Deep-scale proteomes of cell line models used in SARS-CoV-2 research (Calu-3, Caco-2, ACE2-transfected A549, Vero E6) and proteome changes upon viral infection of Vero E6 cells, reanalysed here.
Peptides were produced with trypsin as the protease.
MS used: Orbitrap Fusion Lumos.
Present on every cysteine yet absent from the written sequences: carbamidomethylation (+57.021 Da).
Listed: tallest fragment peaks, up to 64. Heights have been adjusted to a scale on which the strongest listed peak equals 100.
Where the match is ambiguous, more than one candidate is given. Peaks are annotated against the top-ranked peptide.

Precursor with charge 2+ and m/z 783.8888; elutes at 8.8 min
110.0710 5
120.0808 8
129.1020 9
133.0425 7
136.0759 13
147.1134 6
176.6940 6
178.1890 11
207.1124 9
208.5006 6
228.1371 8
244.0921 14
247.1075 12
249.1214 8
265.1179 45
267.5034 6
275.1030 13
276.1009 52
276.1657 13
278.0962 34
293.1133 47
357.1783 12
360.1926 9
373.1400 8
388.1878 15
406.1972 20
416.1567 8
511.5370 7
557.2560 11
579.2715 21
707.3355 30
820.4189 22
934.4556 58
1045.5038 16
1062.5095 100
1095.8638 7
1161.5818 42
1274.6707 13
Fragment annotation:
276.1657  y2 +TR
579.2715  y5 +SSE
707.3355  y6 +Q
820.4189  y7 +L
934.4556  y8 +N
1062.5095  y9 +Q
1161.5818  y10 +V
1274.6707  y11 +L
293.1133  b2 +EY
406.1972  b3 +L
275.1030  b2-H2O
388.1878  b3-H2O
265.1179  a2
136.0759  Y immonium
First choice: EYLVQNLQSSETR (confidence 50%); else EYLVQNIQSSETR (confidence 50%)
The I/L forms fit the peaks equally well.